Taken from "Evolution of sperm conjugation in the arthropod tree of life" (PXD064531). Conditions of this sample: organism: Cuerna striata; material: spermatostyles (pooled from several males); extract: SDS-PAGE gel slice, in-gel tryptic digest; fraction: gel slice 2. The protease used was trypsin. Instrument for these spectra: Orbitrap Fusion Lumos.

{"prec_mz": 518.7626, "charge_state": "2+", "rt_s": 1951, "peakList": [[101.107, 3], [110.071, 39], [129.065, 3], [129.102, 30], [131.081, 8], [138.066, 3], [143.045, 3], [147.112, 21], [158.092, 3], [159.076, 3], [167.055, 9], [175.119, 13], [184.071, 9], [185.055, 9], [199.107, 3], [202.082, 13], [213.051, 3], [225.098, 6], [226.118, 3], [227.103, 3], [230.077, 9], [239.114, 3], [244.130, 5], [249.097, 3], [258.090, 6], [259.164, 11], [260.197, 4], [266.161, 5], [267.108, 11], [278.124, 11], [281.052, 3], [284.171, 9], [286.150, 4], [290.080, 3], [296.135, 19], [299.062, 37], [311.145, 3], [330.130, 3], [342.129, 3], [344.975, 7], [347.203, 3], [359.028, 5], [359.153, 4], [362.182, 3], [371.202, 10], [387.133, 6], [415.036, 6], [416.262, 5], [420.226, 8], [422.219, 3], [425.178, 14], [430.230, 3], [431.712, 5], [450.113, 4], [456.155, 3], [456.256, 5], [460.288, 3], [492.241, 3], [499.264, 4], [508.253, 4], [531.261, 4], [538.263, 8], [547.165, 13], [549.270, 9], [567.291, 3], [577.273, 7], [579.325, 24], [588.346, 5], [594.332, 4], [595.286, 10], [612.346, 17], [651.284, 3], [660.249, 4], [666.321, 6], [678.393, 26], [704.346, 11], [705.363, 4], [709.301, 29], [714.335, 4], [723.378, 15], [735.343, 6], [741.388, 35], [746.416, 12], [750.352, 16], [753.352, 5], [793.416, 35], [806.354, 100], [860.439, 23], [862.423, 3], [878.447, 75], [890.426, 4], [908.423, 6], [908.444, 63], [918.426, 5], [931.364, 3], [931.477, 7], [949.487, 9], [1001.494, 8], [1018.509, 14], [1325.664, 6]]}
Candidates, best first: {"SAHELQSHK": 0.99}
Formula: C43H69N15O15
Mass error: +0.9 ppm
Share of listed intensity explained: 36%
Cleavage: one end was not made by the enzyme
Stretches of unproven order: none
Fragment assignments:
ion	m/z
imm K	101.107
imm H	110.071
y1-H2O	129.102
a2	131.081
y1	147.112
b2	159.076
y2-H2O	266.161
b3-H2O	278.124
y2	284.171
b3	296.135
y3	371.202
b4	425.178
y4	499.264
internal-HELQ	508.253
b5	538.263
y5-H2O	594.332
y5	612.346
b6	666.321
y6-H2O	723.378
b7-H2O	735.343
y6	741.388
b7	753.352
y7-H2O	860.439
y7	878.447
y8-H2O	931.477
y8	949.487